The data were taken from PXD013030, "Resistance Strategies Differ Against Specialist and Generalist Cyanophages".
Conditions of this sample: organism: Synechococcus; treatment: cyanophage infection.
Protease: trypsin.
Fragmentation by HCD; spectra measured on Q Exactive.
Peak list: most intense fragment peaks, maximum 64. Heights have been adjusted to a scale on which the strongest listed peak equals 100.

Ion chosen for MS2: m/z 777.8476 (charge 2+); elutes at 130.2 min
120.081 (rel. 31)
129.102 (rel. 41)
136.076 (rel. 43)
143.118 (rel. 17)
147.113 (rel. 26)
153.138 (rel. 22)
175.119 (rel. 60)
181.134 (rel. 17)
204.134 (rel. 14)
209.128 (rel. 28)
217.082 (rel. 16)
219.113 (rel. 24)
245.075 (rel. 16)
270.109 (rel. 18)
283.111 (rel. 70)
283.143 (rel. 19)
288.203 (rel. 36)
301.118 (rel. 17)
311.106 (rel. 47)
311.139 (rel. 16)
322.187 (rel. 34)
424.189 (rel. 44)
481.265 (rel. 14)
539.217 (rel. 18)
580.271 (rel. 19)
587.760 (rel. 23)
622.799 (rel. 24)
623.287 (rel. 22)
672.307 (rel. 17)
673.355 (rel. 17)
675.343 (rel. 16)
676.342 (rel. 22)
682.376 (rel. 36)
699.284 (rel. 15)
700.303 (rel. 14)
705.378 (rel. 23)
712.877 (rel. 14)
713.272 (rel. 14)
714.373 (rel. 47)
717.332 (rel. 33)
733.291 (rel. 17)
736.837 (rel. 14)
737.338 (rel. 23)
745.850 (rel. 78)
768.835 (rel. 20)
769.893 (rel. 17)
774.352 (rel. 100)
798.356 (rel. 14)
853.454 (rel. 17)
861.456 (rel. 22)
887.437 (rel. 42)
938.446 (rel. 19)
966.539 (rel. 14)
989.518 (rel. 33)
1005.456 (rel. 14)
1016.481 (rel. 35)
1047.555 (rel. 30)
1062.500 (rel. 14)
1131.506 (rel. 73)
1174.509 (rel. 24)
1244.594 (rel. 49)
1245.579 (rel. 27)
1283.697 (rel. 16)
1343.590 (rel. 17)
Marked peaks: 175.119: y1 +R, 322.187: y2 +F, 580.271: y4 +EE, 717.332: y5 +H, 774.352: y6 +G, 887.437: y7 +I, 1016.481: y8 +E, 1131.506: y9 +D, 1244.594: y10 +L, 622.799: y10^2, 311.106: b2 +M(ox)Y, 424.189: b3 +L, 539.217: b4 +D, 700.303: y5-NH3, 283.111: a2, 745.850: p-CH4SO^2, 217.082: int(DE-CO), 245.075: int(DE), 120.081: Imm-F, 136.076: Imm-Y
Call: M(ox)YLDEIGHEEFR, very strong
Calculated monoisotopic mass: 1553.6820 Da
Precursor mass error: -0.9 ppm
Bond coverage: 9 of 11
Measured neutral mass: 1553.681 Da
Stretches of unproven order: M1-Y2